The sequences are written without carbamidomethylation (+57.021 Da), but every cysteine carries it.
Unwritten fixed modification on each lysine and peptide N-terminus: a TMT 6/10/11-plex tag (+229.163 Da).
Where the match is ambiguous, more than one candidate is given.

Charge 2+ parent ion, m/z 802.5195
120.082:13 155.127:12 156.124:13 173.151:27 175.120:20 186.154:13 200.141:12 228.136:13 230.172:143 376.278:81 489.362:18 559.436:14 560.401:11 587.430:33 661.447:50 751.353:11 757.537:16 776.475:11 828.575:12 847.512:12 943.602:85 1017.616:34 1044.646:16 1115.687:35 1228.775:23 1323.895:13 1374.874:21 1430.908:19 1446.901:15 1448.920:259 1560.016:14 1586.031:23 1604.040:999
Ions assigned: 376.278 = y1 +K, 489.362 = y2 +L, 560.401 = y3 +A, 661.447 = y4 +T, 776.475 = y5 +D, 847.512 = y6 +A, 1017.616 = y8 +GL, 587.430 = b1 +K, 757.537 = b3 +GL, 828.575 = b4 +A, 943.602 = b5 +D, 1044.646 = b6 +T, 1115.687 = b7 +A, 1228.775 = b8 +L, 559.436 = a1, 1604.040 = precursor, 230.172 = cleaved tag
Proposed sequence: KGLADTALK (firm, 99%)
Calculated mass: 1603.0277 Da
Error: -2.0 ppm
Matched intensity: 76%
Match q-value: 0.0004
Protein's organism: Cupriavidus necator
Residues whose order the peaks leave open: G2-L3

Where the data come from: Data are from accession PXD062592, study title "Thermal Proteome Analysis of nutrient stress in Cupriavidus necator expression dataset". The sample material stems from Cupriavidus necator H16. Sample details: strain: H16; material: cells. Cleavage enzyme: trypsin. The instrument was Q Exactive. Fragments with a clear isotope pattern were recalculated as singly charged ions.